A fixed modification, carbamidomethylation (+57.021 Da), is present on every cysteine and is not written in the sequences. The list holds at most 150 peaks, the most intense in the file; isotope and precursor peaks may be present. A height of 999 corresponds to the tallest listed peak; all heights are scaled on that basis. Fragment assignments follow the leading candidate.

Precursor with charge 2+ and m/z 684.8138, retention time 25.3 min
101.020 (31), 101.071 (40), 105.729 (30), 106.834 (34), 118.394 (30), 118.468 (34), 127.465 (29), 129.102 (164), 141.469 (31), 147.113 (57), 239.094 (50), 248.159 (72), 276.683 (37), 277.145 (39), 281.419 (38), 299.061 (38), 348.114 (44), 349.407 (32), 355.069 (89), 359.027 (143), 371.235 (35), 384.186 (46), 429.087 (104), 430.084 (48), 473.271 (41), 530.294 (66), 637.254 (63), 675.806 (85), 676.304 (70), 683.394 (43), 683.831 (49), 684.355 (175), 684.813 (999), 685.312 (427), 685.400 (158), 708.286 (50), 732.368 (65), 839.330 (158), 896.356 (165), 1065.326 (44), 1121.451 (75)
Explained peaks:
* 147.113 = y1+
* 248.159 = y2+
* 473.271 = y4+
* 530.294 = y5+
* 732.368 = y7+
* 637.254 = b5+
* 708.286 = b6+
* 839.330 = b7+
* 896.356 = b8+
* 1121.451 = b10+
* 129.102 = y1-H2O+
* 675.806 = prec-H2O++
* 684.813 = prec++
* 384.186 = internal GPQT
* 101.071 = imm Q
* 676.304 = prec-H2O++ isotope
* 685.312 = prec++ isotope
Sequences that fit:
* SRDYDAMGPQTK (confidence 0.99)
Modifications: none; Chemical formula: C56H89N17O21S; Error: -0.7 ppm; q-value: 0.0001; Neutral mass: 1367.613 Da; Order taken from the database: S1-D5, P9-Q10

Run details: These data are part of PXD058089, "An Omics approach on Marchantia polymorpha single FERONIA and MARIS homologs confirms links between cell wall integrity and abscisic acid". Source organism: Marchantia polymorpha. Recorded for this sample: run type: fraction series; material: thallus with rhizoids; pooled conditions: Tak-1, Tak-2, Mpfer-1, Mpmri-1; extract: strong cation exchange fractionation; fraction: SCX fraction 8. enzyme=trypsin. Acquired on Q Exactive Plus with HCD.